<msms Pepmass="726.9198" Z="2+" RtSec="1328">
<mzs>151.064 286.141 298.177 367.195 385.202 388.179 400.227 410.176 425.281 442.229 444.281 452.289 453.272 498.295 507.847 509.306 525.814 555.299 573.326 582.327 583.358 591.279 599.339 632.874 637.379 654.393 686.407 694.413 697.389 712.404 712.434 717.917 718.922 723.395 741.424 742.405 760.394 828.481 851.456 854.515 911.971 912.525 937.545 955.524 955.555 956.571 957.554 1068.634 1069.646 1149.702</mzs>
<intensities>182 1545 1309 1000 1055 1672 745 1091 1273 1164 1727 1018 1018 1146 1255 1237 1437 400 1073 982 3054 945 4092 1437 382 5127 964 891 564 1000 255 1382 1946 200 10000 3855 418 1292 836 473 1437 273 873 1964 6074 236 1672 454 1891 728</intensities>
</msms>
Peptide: GIDVLTLSATPIPR
Confidence: 99%
Formula: C65H113N17O20
Calculated monoisotopic mass: 1451.8348 Da
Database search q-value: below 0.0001
Source protein: Transcription-repair-coupling factor (mfd, A0A6N2TLU5)
Protein's organism: Akkermansia muciniphila
Assigned peaks: b3 at 286.141, b4-H2O at 367.195, b4 at 385.202, b5 at 498.295, y10-H2O(2+) at 525.814, y5 at 583.358, b6 at 599.339, y12-H2O(2+) at 632.874, y6-NH3 at 637.379, y6 at 654.393, b7-H2O at 694.413, b7 at 712.434, p-H2O(2+) at 717.917, y7 at 741.424, y8 at 854.515, y9-H2O at 937.545, y9 at 955.555, y10 at 1068.634, y11-H2O at 1149.702

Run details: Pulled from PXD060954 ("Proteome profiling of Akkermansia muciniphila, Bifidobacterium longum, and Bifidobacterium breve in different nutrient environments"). Sample origin: Akkermansia muciniphila ATCC BAA-835. Experimental condition: strain: ATCC BAA-835; treatment: monoculture; medium: BHI base medium; material: cell pellet; time: 24 h. Digestion protease: trypsin. Acquired on timsTOF Pro.